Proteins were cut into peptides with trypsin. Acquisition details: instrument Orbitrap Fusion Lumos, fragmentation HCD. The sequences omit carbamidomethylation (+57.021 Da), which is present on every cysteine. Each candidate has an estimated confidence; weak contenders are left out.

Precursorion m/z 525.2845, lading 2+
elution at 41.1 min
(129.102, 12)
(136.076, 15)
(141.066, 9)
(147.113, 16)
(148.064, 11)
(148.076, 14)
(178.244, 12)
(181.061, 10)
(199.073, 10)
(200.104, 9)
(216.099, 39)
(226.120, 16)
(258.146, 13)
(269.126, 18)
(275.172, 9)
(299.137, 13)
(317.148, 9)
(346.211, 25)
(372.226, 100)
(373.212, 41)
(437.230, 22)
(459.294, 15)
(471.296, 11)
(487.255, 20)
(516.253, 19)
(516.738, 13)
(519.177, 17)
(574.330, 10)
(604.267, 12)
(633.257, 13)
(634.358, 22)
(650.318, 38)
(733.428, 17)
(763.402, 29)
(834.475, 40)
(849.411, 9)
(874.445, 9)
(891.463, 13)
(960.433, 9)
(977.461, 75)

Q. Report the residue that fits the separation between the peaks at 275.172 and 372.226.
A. The residue matching the gap of 97.054 is proline (P), residue mass 97.053.

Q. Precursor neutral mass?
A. A neutral mass of 1048.554 Da follows from (m/z − 1.00728) × 2.

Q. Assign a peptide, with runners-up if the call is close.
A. SQTVYVPQK 99%

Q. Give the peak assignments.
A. 372.226 is y_3, 834.475 is y_7, 216.099 is b_2, 634.358 is y_5, 733.428 is y_6, 147.113 is y_1, 136.076 is imm Y, 299.137 is b_3-H2O, 258.146 is y_2-NH3, 129.102 is y_1-H2O, 471.296 is y_4, 199.073 is b_2-NH3, 317.148 is b_3, 275.172 is y_2
Another precursor seems to contribute: GTQIYNPEK/2 at m/z 525.27, with 373.212 is y_3, 487.255 is y_4, 650.318 is y_5, 763.402 is y_6, 891.463 is y_7